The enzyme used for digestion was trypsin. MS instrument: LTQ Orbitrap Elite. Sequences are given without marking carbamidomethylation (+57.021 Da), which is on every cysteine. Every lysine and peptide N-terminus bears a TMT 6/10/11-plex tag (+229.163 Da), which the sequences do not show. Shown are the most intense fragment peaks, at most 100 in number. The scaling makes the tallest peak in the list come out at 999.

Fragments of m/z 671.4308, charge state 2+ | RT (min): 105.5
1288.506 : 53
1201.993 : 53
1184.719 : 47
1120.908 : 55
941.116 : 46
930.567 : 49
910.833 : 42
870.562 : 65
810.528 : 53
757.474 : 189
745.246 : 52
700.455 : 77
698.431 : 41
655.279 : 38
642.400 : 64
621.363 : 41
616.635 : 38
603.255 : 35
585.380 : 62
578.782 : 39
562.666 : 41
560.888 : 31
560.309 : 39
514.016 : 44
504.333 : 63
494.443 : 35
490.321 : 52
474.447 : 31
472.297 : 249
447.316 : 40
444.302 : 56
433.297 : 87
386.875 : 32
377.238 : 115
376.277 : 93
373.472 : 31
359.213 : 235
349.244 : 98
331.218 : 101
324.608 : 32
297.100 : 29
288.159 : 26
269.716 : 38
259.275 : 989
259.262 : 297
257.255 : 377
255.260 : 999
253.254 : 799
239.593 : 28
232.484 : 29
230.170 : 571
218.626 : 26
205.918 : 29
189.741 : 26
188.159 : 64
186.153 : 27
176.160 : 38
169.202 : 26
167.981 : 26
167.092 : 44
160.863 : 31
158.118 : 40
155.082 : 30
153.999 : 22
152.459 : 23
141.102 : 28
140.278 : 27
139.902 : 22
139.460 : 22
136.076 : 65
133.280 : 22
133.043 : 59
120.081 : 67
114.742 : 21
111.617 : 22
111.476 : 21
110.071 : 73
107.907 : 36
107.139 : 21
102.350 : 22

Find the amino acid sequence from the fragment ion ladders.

The precursor m/z of 671.4308 at charge 2+ translates to a neutral mass of 1340.847 Da.

y series, read from the C-terminus, starting from water plus a proton (19.018):
y1 376.277: +357.259 = K(+229.16)
y2 433.297: +57.020 = G
y3 504.333: +71.036 = A
y5 700.455: +196.122 = perhaps P + V (order unknown)
y6 757.474: +57.019 = G
y7 870.562: +113.088 = L/I
MH+ - last y ion: 471.29 = perhaps E + L/I, after taking off the terminal +229.16 (order unknown)

b series, read from the N-terminus, starting from a proton (1.007):
b1 359.213: +358.206 = E with the terminal +229.16
b2 472.297: +113.084 = L/I
b3 585.380: +113.083 = L/I
b4 642.400: +57.020 = G

Partial sequence: ELLG{196.122}AGK. Any L could be I.

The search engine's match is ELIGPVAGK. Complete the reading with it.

PV weighs 196.121, for the gap of 196.122.
The peptide's calculated mass is 1340.843 Da.

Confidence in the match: firm, 99%
Explained peaks:
| m/z | ion |
|---|---|
| 230.17 | tag ion |
| 331.22 | a1 |
| 359.21 | b1 |
| 376.28 | y1 |
| 433.30 | y2 |
| 444.30 | a2 |
| 472.30 | b2 |
| 504.33 | y3 |
| 585.38 | b3 |
| 642.40 | b4 |
| 700.46 | y5 |
| 757.47 | y6 |
| 870.56 | y7 |